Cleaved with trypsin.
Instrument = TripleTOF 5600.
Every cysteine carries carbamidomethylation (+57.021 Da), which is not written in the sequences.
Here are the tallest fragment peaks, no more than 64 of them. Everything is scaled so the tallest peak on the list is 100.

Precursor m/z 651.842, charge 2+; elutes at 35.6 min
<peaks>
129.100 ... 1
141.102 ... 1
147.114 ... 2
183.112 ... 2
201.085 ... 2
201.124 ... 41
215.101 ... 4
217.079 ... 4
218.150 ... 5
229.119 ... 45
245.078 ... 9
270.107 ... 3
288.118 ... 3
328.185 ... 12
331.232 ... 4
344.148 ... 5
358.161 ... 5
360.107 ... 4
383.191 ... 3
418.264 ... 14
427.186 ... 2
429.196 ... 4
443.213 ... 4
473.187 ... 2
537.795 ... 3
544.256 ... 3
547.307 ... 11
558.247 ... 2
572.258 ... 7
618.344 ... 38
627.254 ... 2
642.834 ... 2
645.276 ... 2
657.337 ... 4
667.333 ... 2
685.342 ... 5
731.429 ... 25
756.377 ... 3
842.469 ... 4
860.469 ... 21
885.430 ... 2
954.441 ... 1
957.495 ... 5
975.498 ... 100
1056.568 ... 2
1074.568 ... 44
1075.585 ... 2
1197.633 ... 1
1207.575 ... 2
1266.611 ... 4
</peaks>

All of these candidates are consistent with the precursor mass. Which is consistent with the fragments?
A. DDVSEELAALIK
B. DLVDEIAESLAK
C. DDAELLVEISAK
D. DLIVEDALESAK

Answer: B (DLVDEIAESLAK). Count the b and y ions that match: 1 for A, 18 for B, 6 for C and 9 for D.

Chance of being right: 0.99
Assigned peaks: 975.498: y9 | 229.119: b2 | 1074.568: y10 | 201.124: a2 | 618.344: y6 | 731.429: y7 | 860.469: y8 | 418.264: y4 | 328.185: b3 | 547.307: y5 | 245.078: internal DE | 572.258: b5 | 344.148: internal VDE | 218.150: y2 | 685.342: b6 | 358.161: internal DEI | 957.495: y9-H2O | 443.213: b4 | 429.196: internal DEIA | 331.232: y3 | 215.101: internal VD | 842.469: y8-H2O | 537.795: y10++ | 288.118: internal AES | 270.107: internal AES-H2O | 756.377: b7 | 642.834: p-H2O++ | 885.430: b8 | 147.114: y1 | 1056.568: y10-H2O | 201.085: internal AE | 667.333: b6-H2O | 129.100: y1-H2O | 954.441: b9-H2O